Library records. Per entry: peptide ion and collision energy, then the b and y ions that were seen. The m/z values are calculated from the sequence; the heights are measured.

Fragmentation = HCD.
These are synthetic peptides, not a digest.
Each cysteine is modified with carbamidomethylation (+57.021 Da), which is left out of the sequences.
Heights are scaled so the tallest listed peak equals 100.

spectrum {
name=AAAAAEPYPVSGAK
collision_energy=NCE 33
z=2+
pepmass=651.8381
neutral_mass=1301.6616
|m/z|Relative|Ion|
|---:|---:|---:|
|143.081|34|b2|
|147.113|7|y1|
|214.119|60|b3|
|218.150|4|y2|
|275.171|4|y3|
|285.156|38|b4|
|356.193|16|b5|
|362.203|15|y4|
|409.724|8|y8 2+|
|461.272|1|y5|
|485.235|5|b6|
|545.282|2|y11 2+|
|558.325|59|y6|
|582.288|1|b7|
|616.320|1|y13 2+|
|721.388|9|y7|
|745.352|2|b8|
|818.441|100|y8|
|947.483|18|y9|
|1018.520|23|y10|
|1089.557|9|y11|
|1160.595|4|y12|
}

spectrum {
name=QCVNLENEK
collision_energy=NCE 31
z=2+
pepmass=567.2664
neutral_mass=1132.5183
|m/z|Relative|Ion|
|---:|---:|---:|
|147.113|22|y1|
|276.155|13|y2|
|289.096|23|b2|
|373.688|1|y6 2+|
|388.165|6|b3|
|390.198|38|y3|
|423.222|2|y7 2+|
|502.208|4|b4|
|503.237|4|y8 2+|
|519.241|45|y4|
|615.292|3|b5|
|632.325|42|y5|
|746.368|100|y6|
|845.436|68|y7|
|987.420|2|b8|
|1005.467|16|y8|
}

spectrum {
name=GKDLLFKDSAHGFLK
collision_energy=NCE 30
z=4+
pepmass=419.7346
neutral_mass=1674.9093
|m/z|Relative|Ion|
|---:|---:|---:|
|147.113|88|y1|
|186.124|41|b2|
|201.120|100|y5 3+|
|204.136|4|y3 2+|
|260.197|32|y2|
|301.151|28|b3|
|301.176|25|y5 2+|
|334.850|8|y9 3+|
|336.695|4|y6 2+|
|380.211|18|y7 2+|
|383.873|19|y10 3+|
|404.884|30|b11 3+|
|407.265|11|y3|
|414.235|57|b4|
|421.568|18|y11 3+|
|423.891|46|b12 3+|
|437.725|44|y8 2+|
|459.258|19|b8 2+|
|459.263|19|y12 3+|
|464.287|76|y4|
|472.914|9|b13 3+|
|497.605|40|y13 3+|
|501.772|75|y9 2+|
|502.774|16|b9 2+|
|527.319|27|b5|
|538.293|8|b10 2+|
|540.303|2|y14 3+|
|575.306|59|y10 2+|
|601.346|29|y5|
|606.822|3|b11 2+|
|631.848|27|y11 2+|
|635.333|22|b12 2+|
|672.383|9|y6|
|674.387|11|b6|
|708.867|7|b13 2+|
|759.415|18|y7|
|874.442|40|y8|
|1002.537|6|y9|
|1004.541|4|b9|
}

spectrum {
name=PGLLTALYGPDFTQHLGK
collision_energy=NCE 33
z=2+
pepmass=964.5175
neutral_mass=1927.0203
|m/z|Relative|Ion|
|---:|---:|---:|
|147.113|13|y1|
|155.081|45|b2|
|204.134|13|y2|
|268.166|100|b3|
|317.218|16|y3|
|381.250|37|b4|
|454.277|23|y4|
|482.297|9|b5|
|553.334|34|b6|
|582.336|9|y5|
|666.419|15|b7|
|683.383|15|y6|
|830.452|19|y7|
|1042.532|35|y9|
|1099.553|84|y10|
|1262.616|53|y11|
|1375.700|35|y12|
|1446.738|15|y13|
|1547.785|22|y14|
}

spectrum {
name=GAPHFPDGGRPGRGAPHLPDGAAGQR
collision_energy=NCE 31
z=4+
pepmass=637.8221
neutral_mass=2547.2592
|m/z|Relative|Ion|
|---:|---:|---:|
|129.066|4|b2|
|175.119|11|y1|
|226.119|6|b3|
|363.178|11|b4|
|386.191|48|y8 2+|
|442.733|6|y9 2+|
|453.894|3|b14 3+|
|496.738|3|b10 2+|
|510.246|20|b5|
|555.610|9|b17 3+|
|559.295|28|y6|
|593.305|17|b18 3+|
|609.654|72|y19 3+|
|647.997|22|y20 3+|
|663.998|6|b20 3+|
|674.322|15|y7|
|680.337|100|b14 2+|
|680.347|100|y21 3+|
|715.855|6|b15 2+|
|722.326|11|b7|
|729.370|85|y22 3+|
|730.363|16|b23 3+|
|730.379|16|y15 2+|
|771.374|49|y8|
|775.057|46|y23 3+|
|778.906|9|y16 2+|
|807.407|28|y24 3+|
|832.911|12|b17 2+|
|889.453|11|b18 2+|
|913.978|6|y19 2+|
}

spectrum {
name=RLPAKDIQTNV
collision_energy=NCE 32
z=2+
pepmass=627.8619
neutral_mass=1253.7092
|m/z|Relative|Ion|
|---:|---:|---:|
|232.129|21|y2|
|270.192|46|b2|
|333.177|17|y3|
|341.206|19|b6 2+|
|397.748|12|b7 2+|
|438.282|29|b4|
|461.235|4|y4|
|461.777|21|b8 2+|
|512.301|21|b9 2+|
|566.377|29|b5|
|569.322|30|b10 2+|
|574.320|3|y5|
|681.404|100|b6|
|794.488|40|b7|
|817.441|4|y7|
|922.547|80|b8|
|985.531|5|y9|
|1023.595|14|b9|
|1098.615|2|y10|
|1137.637|3|b10|
}

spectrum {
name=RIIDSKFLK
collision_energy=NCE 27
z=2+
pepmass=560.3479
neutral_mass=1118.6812
|m/z|Relative|Ion|
|---:|---:|---:|
|147.113|100|y1|
|260.197|40|y2|
|407.265|27|y3|
|430.753|12|b7 2+|
|487.295|72|b8 2+|
|498.303|77|b4|
|622.392|45|y5|
|713.430|43|b6|
|860.499|40|b7|
|973.583|74|b8|
}

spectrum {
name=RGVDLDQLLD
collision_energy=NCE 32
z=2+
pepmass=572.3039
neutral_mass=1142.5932
|m/z|Relative|Ion|
|---:|---:|---:|
|134.045|2|y1|
|247.129|20|y2|
|313.198|2|b3|
|328.672|11|b6 2+|
|360.213|1|y3|
|392.701|8|b7 2+|
|428.225|12|b4|
|449.243|3|b8 2+|
|541.309|12|b5|
|656.336|28|b6|
|784.395|100|b7|
|897.479|83|b8|
}